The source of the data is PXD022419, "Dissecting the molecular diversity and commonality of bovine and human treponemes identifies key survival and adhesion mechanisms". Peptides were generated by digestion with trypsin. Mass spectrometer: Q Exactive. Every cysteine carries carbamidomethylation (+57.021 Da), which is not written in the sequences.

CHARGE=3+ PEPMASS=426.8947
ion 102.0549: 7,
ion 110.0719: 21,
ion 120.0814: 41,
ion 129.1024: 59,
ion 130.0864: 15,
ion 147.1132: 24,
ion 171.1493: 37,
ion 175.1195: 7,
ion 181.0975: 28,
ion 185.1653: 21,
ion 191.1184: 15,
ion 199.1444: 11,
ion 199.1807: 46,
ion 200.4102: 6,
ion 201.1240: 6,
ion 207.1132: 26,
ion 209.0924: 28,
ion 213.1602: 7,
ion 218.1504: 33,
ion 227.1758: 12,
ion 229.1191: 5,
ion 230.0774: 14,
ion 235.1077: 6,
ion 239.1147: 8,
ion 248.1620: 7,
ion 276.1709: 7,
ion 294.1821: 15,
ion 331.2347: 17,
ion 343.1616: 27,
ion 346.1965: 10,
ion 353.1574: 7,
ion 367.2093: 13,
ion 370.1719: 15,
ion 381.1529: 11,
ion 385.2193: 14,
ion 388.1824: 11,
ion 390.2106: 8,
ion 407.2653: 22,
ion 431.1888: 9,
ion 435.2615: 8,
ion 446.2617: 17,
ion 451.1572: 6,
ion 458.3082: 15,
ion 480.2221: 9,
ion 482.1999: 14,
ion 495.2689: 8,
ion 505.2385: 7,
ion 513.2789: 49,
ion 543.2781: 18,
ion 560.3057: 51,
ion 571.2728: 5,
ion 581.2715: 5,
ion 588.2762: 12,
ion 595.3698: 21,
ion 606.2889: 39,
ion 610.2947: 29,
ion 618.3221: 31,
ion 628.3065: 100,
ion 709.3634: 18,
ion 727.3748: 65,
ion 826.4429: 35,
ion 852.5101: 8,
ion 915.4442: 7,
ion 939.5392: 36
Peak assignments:
y_1 +K	147.1132
y_2 +A	218.1504
y_3 +L	331.2347
y_4 +D	446.2617
y_5 +N	560.3057
b_6	606.2889
y_1-H2O	129.1024
y_1-NH3	130.0864
y_2-NH3	201.1240
y_5-NH3	543.2781
y_9-NH3	915.4442
b_6-H2O	588.2762
a_2	191.1184
int(LND)	343.1616
int(KGDS)	388.1824
F immonium	120.0814
Hits:
1) AFKGDSLNDLAK (0.99)
Mods: none
Chemical formula: C56H91N15O19
Calculated monoisotopic mass: 1277.6616 Da
Mass error: +0.6 ppm
Bond coverage: 6 of 11
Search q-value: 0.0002
Protein: Urocanate reductase (FUT82_04145, A0A0B7GRK1)
Location: 466-477
Precursor neutral mass: 1277.662 Da
Probably co-isolated: EPLIVVDGAHTK [z=3] - y_2 248.1620, y_3 385.2193, y_5 513.2789, y_6 628.3065, y_7 727.3748, y_8 826.4429